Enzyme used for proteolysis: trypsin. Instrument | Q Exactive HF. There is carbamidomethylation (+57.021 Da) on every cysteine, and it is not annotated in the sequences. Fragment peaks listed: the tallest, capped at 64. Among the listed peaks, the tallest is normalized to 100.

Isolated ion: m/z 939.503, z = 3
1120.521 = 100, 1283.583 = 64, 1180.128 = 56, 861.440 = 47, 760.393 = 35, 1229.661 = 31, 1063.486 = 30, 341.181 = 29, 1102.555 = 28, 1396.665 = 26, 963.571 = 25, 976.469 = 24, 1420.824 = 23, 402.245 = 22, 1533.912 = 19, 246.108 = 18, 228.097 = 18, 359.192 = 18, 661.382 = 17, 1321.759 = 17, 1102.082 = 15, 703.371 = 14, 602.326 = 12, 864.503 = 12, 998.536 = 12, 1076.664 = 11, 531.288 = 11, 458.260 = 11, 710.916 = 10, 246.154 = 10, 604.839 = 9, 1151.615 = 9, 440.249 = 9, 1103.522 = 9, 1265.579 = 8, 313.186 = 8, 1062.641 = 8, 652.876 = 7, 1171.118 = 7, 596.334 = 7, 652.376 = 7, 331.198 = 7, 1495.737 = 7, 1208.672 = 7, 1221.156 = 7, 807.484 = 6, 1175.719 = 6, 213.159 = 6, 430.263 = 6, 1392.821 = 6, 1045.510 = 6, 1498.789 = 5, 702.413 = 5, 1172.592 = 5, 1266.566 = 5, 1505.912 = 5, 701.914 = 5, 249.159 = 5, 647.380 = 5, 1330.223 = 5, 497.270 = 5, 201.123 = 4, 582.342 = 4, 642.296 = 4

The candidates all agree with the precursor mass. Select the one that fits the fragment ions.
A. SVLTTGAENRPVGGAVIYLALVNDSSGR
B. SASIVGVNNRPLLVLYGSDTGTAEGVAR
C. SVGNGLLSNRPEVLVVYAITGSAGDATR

B
The counts of b and y ions that match are 0 for A, 28 for B and 2 for C.

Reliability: 99%
Assigned peaks:
m/z 201.12: int. SI
m/z 213.16: int. IV
m/z 228.10: b3-H2O
m/z 246.11: b3
m/z 246.15: y2
m/z 331.20: a4
m/z 341.18: b4-H2O
m/z 359.19: b4
m/z 402.25: y4
m/z 430.26: a5
m/z 440.25: b5-H2O
m/z 458.26: b5
m/z 497.27: b6-H2O
m/z 531.29: y5
m/z 596.33: b7-H2O
m/z 602.33: y6
m/z 604.84: b12 2+
m/z 642.30: y13 2+
m/z 652.38: b13-H2O 2+
m/z 652.88: b13-H2O 2+ iso1
m/z 661.38: b13 2+
m/z 701.91: b14-H2O 2+
m/z 702.41: b14-H2O 2+ iso1
m/z 703.37: y7
m/z 710.92: b14 2+
m/z 760.39: y8
m/z 861.44: y9
m/z 976.47: y10
m/z 998.54: b10
m/z 1102.08: y21 2+
m/z 1120.52: y12
m/z 1151.62: y22 2+
m/z 1171.12: y23-H2O 2+
m/z 1180.13: y23 2+
m/z 1208.67: b12
m/z 1229.66: y24 2+
m/z 1265.58: y13-H2O
m/z 1266.57: y13-NH3
m/z 1283.58: y13
m/z 1321.76: b13
m/z 1392.82: a14
m/z 1396.67: y14
m/z 1420.82: b14
m/z 1495.74: y15
m/z 1505.91: a15
m/z 1533.91: b15